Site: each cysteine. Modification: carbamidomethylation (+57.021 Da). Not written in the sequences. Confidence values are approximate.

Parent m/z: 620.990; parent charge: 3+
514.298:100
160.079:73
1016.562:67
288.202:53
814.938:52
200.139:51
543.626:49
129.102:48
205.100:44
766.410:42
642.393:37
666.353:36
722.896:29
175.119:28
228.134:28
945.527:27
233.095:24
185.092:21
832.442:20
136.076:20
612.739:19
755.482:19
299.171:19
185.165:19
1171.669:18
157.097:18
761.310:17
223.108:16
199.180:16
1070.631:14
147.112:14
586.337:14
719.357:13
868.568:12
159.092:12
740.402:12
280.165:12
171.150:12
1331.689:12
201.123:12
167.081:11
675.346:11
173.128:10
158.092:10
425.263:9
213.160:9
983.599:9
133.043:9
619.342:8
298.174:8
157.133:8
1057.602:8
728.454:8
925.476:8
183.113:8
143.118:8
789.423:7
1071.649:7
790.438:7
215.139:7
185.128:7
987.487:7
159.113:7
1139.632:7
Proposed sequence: MTPSLCTSDLLKPEIR
P(correct): 0.99
Next best: none found
PTMs: only the fixed ones | Elemental formula: C79H137N21O26S2 | Cleavages seen: 13 of 15 | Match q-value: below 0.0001 | From protein: Phosphotransferase (A0A7M7GI16) | Organism: Nasonia vitripennis | Precursor neutral mass: 1859.948 Da | Order not shown by the fragments: M1-T2, P13-E14
Peak labels: 175.119 y(1), 288.202 y(2), 514.298 y(4), 642.393 y(5), 755.482 y(6), 868.568 y(7), 983.599 y(8), 1070.631 y(9), 1171.669 y(10), 586.337 y(10)(2+), 1331.689 y(11), 666.353 y(11)(2+), 722.896 y(12)(2+), 766.410 y(13)(2+), 814.938 y(14)(2+), 543.626 y(14)(3+), 233.095 b(2), 158.092 y(1)-NH3, 205.100 a(2), 157.097 internal PS-CO, 167.081 internal PS-H2O, 173.128 internal SL-CO, 183.113 internal SL-H2O, 185.092 internal PS, 201.123 internal SL, 280.165 internal PSL-H2O, 298.174 internal PSL, 133.043 C(cam) immonium

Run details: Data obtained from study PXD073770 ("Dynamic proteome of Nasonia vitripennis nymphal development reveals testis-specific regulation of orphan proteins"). Sample origin: Nasonia vitripennis. Enzyme: trypsin. Acquisition was done on Q Exactive HF.